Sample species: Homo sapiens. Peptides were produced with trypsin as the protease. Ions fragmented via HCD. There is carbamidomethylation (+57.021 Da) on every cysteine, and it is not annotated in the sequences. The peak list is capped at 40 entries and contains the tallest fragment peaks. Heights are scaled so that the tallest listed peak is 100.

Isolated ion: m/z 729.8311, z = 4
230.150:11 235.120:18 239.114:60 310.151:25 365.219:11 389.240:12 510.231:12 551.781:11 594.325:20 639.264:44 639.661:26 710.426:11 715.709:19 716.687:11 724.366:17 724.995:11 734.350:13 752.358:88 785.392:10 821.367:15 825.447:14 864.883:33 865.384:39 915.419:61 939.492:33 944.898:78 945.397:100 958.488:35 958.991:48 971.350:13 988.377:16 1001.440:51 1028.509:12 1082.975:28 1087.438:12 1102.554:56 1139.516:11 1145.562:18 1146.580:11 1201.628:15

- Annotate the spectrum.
  365.219 [y3], 594.325 [y6], 821.367 [y14^2], 864.883 [y15^2], 944.898 [y16^2], 1001.440 [y17^2], 1082.975 [y18^2], 239.114 [b2], 310.151 [b3], 510.231 [b5], 752.358 [b7], 915.419 [b8], 1028.509 [b9], 734.350 [b7-18], 724.366 [a7], 865.384 [y15^2 isotope], 945.397 [y16^2 isotope]

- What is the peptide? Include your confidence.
  THAAEELYLCSECGRCFTHSAAFAK, confident

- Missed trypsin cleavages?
  Cleavage was missed after R15, for a total of 1.

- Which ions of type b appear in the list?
  b2, b3, b5, b7, b8 and b9.

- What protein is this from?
  Zinc finger protein 202 (ZNF202, O95125), residues 558 to 582.

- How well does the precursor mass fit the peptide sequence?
  Using the theoretical m/z of 729.8270, one obtains an error of +5.6 ppm.